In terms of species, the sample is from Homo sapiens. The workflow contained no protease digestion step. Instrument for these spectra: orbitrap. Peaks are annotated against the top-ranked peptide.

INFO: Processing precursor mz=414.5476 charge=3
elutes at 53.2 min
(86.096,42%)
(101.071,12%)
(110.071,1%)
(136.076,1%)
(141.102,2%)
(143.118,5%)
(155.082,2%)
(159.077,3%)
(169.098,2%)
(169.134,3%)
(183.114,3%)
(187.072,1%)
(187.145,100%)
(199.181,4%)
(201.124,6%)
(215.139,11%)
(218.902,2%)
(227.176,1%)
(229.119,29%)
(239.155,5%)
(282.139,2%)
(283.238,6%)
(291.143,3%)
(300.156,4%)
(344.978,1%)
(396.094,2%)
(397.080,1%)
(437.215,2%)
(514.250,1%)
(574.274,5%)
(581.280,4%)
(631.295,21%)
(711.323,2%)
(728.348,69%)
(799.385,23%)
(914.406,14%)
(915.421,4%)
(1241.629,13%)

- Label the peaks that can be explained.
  {"Imm-L/I": 86.096, "Imm-H": 110.071, "internal-AP-CO": 141.102, "internal-PG": 155.082, "internal-DA-CO": 159.077, "internal-AP": 169.098, "internal-DA": 187.072, "a2": 187.145, "internal-II-CO": 199.181, "internal-ID-CO": 201.124, "b2": 215.139, "internal-II": 227.176, "internal-ID": 229.119, "internal-IDA": 300.156, "y3": 437.215, "y9^2": 514.250, "y4": 574.274, "y5": 631.295, "y6-NH3": 711.323, "y6": 728.348, "y7": 799.385, "y8": 914.406, "parent": 1241.629}

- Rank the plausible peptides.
  TIIDAPGHRDF (confidence 99%)

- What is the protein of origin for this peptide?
  Elongation factor 1-alpha 1 (EEF1A1, P68104), residues 88 to 98 (not unique: other genes encoding it, 2).